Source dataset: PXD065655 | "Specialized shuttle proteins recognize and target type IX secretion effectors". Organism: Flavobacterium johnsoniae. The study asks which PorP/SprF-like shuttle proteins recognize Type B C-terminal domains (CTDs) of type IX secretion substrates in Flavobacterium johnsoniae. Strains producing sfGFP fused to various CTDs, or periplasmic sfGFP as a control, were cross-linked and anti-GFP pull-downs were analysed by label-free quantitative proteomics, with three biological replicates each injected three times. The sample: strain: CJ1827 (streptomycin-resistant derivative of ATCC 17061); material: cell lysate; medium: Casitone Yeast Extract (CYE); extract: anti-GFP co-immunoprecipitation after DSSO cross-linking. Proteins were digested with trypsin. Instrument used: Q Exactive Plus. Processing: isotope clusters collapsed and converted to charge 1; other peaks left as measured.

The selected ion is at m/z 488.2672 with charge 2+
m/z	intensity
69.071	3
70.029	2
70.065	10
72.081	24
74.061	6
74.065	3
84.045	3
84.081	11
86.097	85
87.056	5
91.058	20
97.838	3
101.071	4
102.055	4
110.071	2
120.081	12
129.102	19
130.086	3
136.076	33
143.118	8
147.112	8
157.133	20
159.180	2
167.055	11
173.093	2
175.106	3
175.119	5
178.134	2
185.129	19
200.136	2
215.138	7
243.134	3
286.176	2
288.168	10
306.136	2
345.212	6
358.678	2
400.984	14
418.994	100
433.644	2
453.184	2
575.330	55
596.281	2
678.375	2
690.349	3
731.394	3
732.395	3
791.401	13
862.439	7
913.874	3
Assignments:
175.119 → y1
575.330 → y5
288.168 → y5^2
690.349 → y6
791.401 → y7
862.439 → y8
185.129 → b2
286.176 → b3
157.133 → a2
173.093 → internal-AT
70.065 → imm. P
72.081 → imm. V
74.061 → imm. T
86.097 → imm. L/I
120.081 → imm. F
Peptide call: IATDPFVGR
ID confidence: 99%
Lower-ranked matches: none in contention
Mods: none | Mass error: +1.3 ppm | Share of listed intensity explained: 48% | Backbone bonds with an ion: 5 of 8 | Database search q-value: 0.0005 | From protein: Elongation factor G (fusA, A0A1M5L9A9) | Position in protein: 335-343 | Organism: Flavobacterium johnsoniae | Measured neutral mass: 974.520 Da